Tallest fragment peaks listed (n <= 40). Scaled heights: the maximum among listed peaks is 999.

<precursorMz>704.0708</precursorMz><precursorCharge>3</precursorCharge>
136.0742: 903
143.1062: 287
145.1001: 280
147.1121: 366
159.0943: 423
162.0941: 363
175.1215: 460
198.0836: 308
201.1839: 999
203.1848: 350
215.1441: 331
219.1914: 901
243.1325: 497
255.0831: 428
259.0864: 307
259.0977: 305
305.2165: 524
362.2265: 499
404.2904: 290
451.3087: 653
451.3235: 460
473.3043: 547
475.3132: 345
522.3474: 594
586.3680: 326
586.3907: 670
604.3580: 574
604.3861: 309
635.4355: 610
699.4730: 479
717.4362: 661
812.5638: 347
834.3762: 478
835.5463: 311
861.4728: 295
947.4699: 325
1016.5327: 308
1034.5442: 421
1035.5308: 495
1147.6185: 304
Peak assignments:
m/z 451.3235: y1
m/z 522.3474: y2
m/z 635.4355: y3
m/z 835.5463: y5
m/z 362.2265: b1
m/z 475.3132: b2
m/z 604.3580: b3
m/z 717.4362: b4
m/z 1034.5442: b7
m/z 1147.6185: b8
m/z 473.3043: y6-18^2
m/z 1016.5327: b7-18
Assignment: (itraq8)-GLELN(deam)DSIQSLLAK(itraq8) 0.70 or (itraq8)-GLELNDSIQSLLAK(itraq8) with an M+1 precursor 0.15 or (itraq8)-GLELNDSIQ(deam)SLLAK(itraq8) 0.05
Measured neutral mass: 2109.191 Da

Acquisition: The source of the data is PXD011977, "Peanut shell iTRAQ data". Source species: Arachis hypogaea. Sample conditions: run type: fraction series; material: shell; extract: high-pH reversed-phase peptide fraction; itraq channels: mixed treatment conditions. The peptides result from digestion with trypsin. The data come from TripleTOF 5600.